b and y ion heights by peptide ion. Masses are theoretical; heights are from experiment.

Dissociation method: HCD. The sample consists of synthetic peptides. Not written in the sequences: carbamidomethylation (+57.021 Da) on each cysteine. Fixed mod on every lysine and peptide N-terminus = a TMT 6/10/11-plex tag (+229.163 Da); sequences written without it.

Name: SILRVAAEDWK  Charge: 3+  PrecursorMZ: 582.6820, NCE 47
'317.202' '52' <b1>; '350.239' '28' <b4^2>; '376.276' '79' <y1>
'430.286' '100' <b2>; '435.292' '4' <b6^2>; '470.811' '3' <b7^2>
'535.332' '15' <b8^2>; '543.370' '50' <b3>; '562.355' '80' <y2>
'592.845' '46' <b9^2>; '602.338' '3' <y8^2>; '677.382' '17' <y3>
'806.425' '9' <y4>; '877.462' '11' <y5>; '948.499' '12' <y6>
'1047.567' '4' <y7>; '1184.684' '20' <b9>

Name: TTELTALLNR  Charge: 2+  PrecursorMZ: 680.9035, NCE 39
'175.119' '88' <y1>; '289.162' '16' <y2>; '331.218' '32' <b1>
'402.246' '13' <y3>; '432.266' '20' <b2>; '515.330' '13' <y4>
'561.308' '84' <b3>; '586.367' '18' <y5>; '674.392' '55' <b4>
'687.415' '22' <y6>; '775.440' '75' <b5>; '800.499' '35' <y7>
'846.477' '100' <b6>; '929.541' '15' <y8>; '959.561' '39' <b7>
'1030.589' '32' <y9>; '1072.645' '5' <b8>

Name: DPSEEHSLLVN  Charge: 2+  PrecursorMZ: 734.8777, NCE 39
'133.061' '4' <y1>; '232.129' '4' <y2>; '345.197' '24' <b1>
'462.717' '69' <b6^2>; '506.233' '100' <b7^2>; '529.282' '3' <b3>
'562.775' '14' <b8^2>; '619.317' '6' <b9^2>; '658.325' '18' <b4>
'787.367' '56' <b5>; '924.426' '2' <b6>; '1011.458' '2' <b7>

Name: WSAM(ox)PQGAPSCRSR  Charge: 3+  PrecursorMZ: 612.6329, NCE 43
'175.119' '25' <y1>; '209.630' '2' <y3^2>; '262.151' '13' <y2>
'289.645' '3' <y4^2>; '333.161' '1' <y5^2>; '381.687' '24' <y6^2>
'416.250' '21' <b1>; '417.206' '6' <y7^2>; '418.252' '3' <y3>
'445.717' '7' <y8^2>; '503.282' '44' <b2>; '509.746' '3' <y9^2>
'558.272' '32' <y10^2>; '574.319' '100' <b3>; '578.283' '3' <y4>
'665.315' '3' <y5>; '667.309' '1' <y12^2>; '721.354' '21' <b4>
'762.368' '12' <y6>; '818.407' '1' <b5>; '831.390' '2' <b13^2>
'833.405' '2' <y7>; '890.426' '4' <y8>; '1074.524' '1' <b8>
'1115.537' '2' <y10>

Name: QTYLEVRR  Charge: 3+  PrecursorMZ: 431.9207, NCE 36
'166.114' '2' <y2^2>; '175.119' '76' <y1>; '215.648' '100' <y3^2>
'280.169' '4' <y4^2>; '331.220' '4' <y2>; '336.711' '6' <y5^2>
'358.229' '34' <b1>; '418.243' '6' <y6^2>; '430.288' '8' <y3>
'459.276' '72' <b2>; '468.767' '11' <y7^2>; '559.331' '10' <y4>
'560.322' '10' <b7^2>; '622.340' '39' <b3>; '672.415' '6' <y5>
'735.424' '14' <b4>; '835.478' '2' <y6>; '864.466' '16' <b5>
'936.526' '5' <y7>; '963.535' '2' <b6>

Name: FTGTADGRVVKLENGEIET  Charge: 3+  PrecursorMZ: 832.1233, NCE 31
'120.066' '2' <y1>; '249.108' '2' <y2>; '362.192' '1' <y3>
'377.239' '11' <b1>; '478.286' '5' <b2>; '518.275' '6' <b8^2>
'535.308' '2' <b3>; '636.355' '3' <b4>; '707.393' '4' <b5>
'795.972' '2' <b11^2>; '808.464' '2' <y12^2>; '822.419' '82' <b6>
'836.975' '100' <y13^2>; '894.489' '1' <y14^2>; '917.035' '3' <b13^2>
'930.007' '1' <y15^2>; '974.057' '2' <b14^2>; '980.531' '1' <y16^2>
'1002.568' '1' <b15^2>; '1009.042' '5' <y17^2>; '1059.566' '8' <y18^2>
'1067.089' '14' <b16^2>; '1123.631' '3' <b17^2>; '1459.821' '1' <y11>

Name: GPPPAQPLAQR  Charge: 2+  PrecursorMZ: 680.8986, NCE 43
'175.119' '48' <y1>; '287.192' '100' <b1>; '303.178' '8' <y2>
'374.215' '9' <y3>; '384.244' '42' <b2>; '392.227' '3' <y7^2>
'440.754' '6' <y8^2>; '481.297' '5' <b3>; '487.299' '3' <y4>
'489.280' '24' <y9^2>; '537.806' '5' <y10^2>; '584.352' '38' <y5>
'649.387' '32' <b5>; '712.410' '7' <y6>; '777.446' '50' <b6>
'783.447' '10' <y7>; '880.500' '37' <y8>; '977.553' '32' <y9>
'987.582' '3' <b8>; '1074.605' '27' <y10>